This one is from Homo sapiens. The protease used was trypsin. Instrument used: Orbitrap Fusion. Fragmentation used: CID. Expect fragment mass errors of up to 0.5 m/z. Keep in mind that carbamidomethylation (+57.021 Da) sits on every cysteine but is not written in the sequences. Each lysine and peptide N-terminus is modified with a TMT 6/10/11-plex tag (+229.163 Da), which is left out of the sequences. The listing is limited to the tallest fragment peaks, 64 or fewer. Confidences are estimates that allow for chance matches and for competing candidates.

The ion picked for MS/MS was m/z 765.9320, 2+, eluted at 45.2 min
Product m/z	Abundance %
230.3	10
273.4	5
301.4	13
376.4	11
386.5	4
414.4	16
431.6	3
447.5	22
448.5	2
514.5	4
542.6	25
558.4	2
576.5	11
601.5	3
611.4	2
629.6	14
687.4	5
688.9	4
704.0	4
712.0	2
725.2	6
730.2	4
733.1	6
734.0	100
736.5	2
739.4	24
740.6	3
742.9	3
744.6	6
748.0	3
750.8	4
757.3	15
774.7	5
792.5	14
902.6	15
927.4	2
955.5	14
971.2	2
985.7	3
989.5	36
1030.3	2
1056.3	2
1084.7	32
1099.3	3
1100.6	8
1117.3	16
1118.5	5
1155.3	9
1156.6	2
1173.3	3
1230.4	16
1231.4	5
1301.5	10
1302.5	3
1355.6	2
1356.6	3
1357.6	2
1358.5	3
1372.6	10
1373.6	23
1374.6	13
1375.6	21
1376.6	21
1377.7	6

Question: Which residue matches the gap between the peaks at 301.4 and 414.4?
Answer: That is a gap of 113.0, so it matches leucine or isoleucine (L/I) (residue mass 113.1).

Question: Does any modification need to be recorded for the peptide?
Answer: No, none.

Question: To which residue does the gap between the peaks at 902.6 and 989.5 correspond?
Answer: The spacing of 86.9 matches serine (S), whose residue mass is 87.0.

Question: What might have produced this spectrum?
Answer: ALQSYYEAK (confidence 99%)

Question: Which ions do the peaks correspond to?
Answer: 376.4 (y1 +K); 447.5 (y2 +A); 576.5 (y3 +E); 739.4 (y4 +Y); 902.6 (y5 +Y); 989.5 (y6 +S); 301.4 (b1 +A); 414.4 (b2 +L); 542.6 (b3 +Q); 629.6 (b4 +S); 792.5 (b5 +Y); 955.5 (b6 +Y); 1084.7 (b7 +E); 558.4 (y3-H2O); 1100.6 (y7-NH3); 611.4 (b4-H2O); 774.7 (b5-H2O); 273.4 (a1); 386.5 (a2); 514.5 (a3); 601.5 (a4); 757.3 (precursor-H2O^2); 448.5 (y2+i)

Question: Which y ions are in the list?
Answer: y1, y2, y3, y4, y5 and y6.

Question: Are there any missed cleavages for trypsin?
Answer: None present.

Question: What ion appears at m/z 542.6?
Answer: Ion b3 is the peak at m/z 542.6: the first 3 residues (ALQ), charge 1+.